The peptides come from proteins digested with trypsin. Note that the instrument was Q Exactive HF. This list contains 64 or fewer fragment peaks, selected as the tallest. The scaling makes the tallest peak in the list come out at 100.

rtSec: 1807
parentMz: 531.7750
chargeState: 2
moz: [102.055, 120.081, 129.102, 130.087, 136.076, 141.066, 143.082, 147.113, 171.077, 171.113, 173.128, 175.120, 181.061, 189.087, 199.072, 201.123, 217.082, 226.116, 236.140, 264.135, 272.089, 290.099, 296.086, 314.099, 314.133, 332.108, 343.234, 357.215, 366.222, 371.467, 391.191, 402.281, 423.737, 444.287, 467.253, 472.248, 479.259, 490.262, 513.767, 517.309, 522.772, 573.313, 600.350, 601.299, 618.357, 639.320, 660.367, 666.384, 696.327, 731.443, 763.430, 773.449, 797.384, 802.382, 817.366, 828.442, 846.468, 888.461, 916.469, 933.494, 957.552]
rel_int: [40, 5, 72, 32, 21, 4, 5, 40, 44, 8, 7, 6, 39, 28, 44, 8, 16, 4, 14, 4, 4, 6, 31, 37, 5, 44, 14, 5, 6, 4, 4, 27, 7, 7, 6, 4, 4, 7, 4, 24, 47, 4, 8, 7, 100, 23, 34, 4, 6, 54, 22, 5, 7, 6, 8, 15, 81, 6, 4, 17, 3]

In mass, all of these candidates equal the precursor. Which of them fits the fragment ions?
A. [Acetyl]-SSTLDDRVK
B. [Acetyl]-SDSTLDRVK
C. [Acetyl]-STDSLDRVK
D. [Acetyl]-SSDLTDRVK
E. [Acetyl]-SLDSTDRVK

Candidate D. Compare the matched b and y ions: 9 for A, 9 for B, 6 for C, 13 for D and 7 for E.

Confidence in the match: fairly confident
Matched peaks: 618.36 is y_5, 846.47 is y_7, 129.10 is y_1-H2O, 731.44 is y_6, 522.77 is p-H2O++, 332.11 is b_3, 199.07 is b_2-H2O, 147.11 is y_1, 102.06 is a_1, 314.10 is b_3-H2O, 130.09 is y_1-NH3, 189.09 is a_2, 402.28 is y_3, 517.31 is y_4, 933.49 is y_8, 217.08 is b_2, 600.35 is y_5-H2O, 817.37 is b_7, 423.74 is y_7++, 467.25 is y_8++, 366.22 is y_6++, 357.22 is y_6-H2O++, 472.25 is TDRV internal, 916.47 is y_8-NH3